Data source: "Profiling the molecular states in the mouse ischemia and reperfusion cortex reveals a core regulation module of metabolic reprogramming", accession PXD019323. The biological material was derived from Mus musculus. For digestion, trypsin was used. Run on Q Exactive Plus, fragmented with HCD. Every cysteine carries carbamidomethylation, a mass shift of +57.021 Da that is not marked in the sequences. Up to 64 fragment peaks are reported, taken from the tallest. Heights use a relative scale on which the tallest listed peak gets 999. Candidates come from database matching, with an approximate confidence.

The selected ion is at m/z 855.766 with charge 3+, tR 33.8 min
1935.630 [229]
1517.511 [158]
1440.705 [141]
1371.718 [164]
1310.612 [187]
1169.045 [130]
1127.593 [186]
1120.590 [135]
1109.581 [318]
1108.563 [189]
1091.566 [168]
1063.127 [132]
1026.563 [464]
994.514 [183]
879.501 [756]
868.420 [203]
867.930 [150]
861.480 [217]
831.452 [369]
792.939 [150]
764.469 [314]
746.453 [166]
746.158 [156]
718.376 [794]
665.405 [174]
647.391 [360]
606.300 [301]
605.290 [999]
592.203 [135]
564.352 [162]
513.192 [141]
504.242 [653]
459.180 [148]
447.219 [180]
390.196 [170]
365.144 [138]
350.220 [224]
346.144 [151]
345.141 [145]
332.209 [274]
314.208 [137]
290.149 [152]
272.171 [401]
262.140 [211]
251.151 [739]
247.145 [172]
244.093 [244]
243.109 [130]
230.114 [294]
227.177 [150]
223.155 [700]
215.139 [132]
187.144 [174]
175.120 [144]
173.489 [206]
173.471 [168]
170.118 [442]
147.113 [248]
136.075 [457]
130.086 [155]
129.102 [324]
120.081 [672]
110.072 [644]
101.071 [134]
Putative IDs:
1. HIVK[hydroxyisobutyryl]TVDFTQDSNYLLTGGQDK	90%
PTMs: hydroxyisobutyrylation on K4
Monoisotopic mass: 2564.2758 Da
Bond coverage: 19 of 21
Protein: Serine-threonine kinase receptor-associated protein (Strap, Q9Z1Z2)
Residues: 101-122
Species: Mus musculus
Precursor neutral mass: 2564.276 Da
Residues whose order the peaks leave open: H1-I2, D11-S12
Peak annotations: 101.071 imm(Q); 110.072 imm(H); 120.081 imm(F); 129.102 y1-H2O; 130.086 y1-NH3; 136.075 imm(Y); 147.113 y1; 187.144 LT-CO internal; 215.139 LT internal; 223.155 a2; 227.177 LL internal; 230.114 TQ internal; 243.109 GGQ internal; 244.093 QD internal; 251.151 b2; 262.140 y2; 314.208 VK[hydroxyisobutyryl] internal; 332.209 b3-H2O; 345.141 TQD internal; 350.220 b3; 365.144 SNY internal; 390.196 y3; 447.219 y4; 504.242 y5; 564.352 b4; 605.290 y6; 647.391 b5-H2O; 665.405 b5; 718.376 y7; 746.453 b6-H2O; 764.469 b6; 831.452 y8; 861.480 b7-H2O; 867.930 b14++; 879.501 b7; 994.514 y9; 1026.563 b8; 1108.563 y10; 1109.581 b9-H2O; 1127.593 b9; 1310.612 y12; 1440.705 b12-NH3